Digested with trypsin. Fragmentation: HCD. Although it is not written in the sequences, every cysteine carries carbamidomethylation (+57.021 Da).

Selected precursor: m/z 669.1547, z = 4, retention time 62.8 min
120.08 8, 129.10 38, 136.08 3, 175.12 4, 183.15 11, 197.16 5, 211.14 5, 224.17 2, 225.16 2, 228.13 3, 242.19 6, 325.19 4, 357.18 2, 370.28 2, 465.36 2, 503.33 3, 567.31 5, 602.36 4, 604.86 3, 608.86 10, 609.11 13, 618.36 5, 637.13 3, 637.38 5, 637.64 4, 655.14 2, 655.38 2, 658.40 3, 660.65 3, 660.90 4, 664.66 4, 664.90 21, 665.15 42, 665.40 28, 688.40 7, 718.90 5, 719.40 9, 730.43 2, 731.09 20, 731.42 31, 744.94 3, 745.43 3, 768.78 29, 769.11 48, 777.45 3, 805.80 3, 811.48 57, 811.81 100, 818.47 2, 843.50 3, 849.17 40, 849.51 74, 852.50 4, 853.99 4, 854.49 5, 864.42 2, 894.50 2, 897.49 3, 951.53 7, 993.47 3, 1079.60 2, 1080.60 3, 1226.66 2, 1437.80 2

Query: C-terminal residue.
That is arginine (R).

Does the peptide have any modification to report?
Nope.

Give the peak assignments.
175.12,y(1) +R
602.36,y(6)
730.43,y(7) +Q
688.40,y(13)++
744.94,y(14)++ +I
818.47,y(15)++ +F
853.99,y(16)++ +A
655.38,y(18)+++ +TR
731.09,y(20)+++ +QV
768.78,y(21)+++ +I
811.48,y(22)+++ +K
608.86,y(22)++++
849.17,y(23)+++ +L
637.13,y(23)++++
242.19,b(2) +KL
370.28,b(3) +K
224.17,b(2)-H2O
225.16,b(2)-NH3
465.36,b(4)-H2O
664.66,prec-H2O++++
664.90,prec-NH3++++
120.08,imm F
609.11,y(22)++++ isotope
637.38,y(23)++++ isotope
637.64,y(23)++++ 2nd isotope
665.15,prec-NH3++++ isotope
665.40,prec-NH3++++ 2nd isotope
731.42,y(20)+++ isotope
769.11,y(21)+++ isotope
811.81,y(22)+++ isotope
849.51,y(23)+++ isotope
854.49,y(16)++ isotope

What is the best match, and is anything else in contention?
KLKIQVTRAFIAARTFVQGLTVGR
Confidence: 99%